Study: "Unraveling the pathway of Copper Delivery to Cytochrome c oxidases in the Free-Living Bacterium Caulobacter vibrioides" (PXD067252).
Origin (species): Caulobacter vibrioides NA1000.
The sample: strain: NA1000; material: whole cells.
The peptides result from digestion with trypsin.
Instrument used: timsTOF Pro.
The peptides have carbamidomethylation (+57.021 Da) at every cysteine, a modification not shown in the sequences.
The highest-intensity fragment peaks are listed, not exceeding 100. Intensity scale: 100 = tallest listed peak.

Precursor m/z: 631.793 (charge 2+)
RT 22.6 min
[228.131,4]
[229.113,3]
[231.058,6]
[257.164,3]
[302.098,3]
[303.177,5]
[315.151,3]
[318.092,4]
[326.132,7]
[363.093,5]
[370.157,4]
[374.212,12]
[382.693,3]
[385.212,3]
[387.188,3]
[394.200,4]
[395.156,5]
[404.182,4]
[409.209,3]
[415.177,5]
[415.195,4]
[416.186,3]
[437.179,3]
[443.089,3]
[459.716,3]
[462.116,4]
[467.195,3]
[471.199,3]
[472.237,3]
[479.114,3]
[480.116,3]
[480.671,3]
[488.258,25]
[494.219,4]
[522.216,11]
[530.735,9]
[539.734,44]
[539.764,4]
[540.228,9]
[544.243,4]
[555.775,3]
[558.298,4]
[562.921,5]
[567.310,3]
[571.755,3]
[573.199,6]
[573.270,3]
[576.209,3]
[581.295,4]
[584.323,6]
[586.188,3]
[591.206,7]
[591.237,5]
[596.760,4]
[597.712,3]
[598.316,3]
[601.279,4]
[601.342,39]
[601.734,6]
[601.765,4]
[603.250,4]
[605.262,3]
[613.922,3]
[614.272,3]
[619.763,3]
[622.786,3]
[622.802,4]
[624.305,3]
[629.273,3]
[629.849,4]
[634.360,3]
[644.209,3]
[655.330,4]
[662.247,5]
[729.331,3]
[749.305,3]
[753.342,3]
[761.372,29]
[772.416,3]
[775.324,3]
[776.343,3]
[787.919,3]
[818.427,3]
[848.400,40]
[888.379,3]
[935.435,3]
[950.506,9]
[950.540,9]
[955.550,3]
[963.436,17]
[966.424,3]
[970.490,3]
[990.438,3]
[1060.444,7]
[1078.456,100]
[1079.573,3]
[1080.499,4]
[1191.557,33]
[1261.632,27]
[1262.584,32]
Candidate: AIN(+0.98)DSCLNAGAR
Probability: 0.99
Modifications: deamidation on N3
Calculated monoisotopic mass: 1261.5721 Da
Bond coverage: 9 of 11
Source protein: Cell shape-determining protein MreB (mreB, A0A0H3C7V4)
Location: 122-133
Protein's organism: Caulobacter vibrioides
Order not shown by the fragments: G10-R12
Interpreted peaks: 303.177 (y3) | 318.092 (int N(+0.98)DS) | 374.212 (y4) | 387.188 (a4) | 415.177 (b4) | 416.186 (y8-NH3++) | 488.258 (y5) | 530.735 (y10-H2O++) | 539.734 (y10++) | 584.323 (y6-NH3) | 601.342 (y6) | 622.786 (prec-H2O++) | 662.247 (b6) | 761.372 (y7) | 775.324 (b7) | 848.400 (y8) | 963.436 (y9) | 1060.444 (y10-H2O) | 1078.456 (y10) | 1191.557 (y11) | 1262.584 (prec)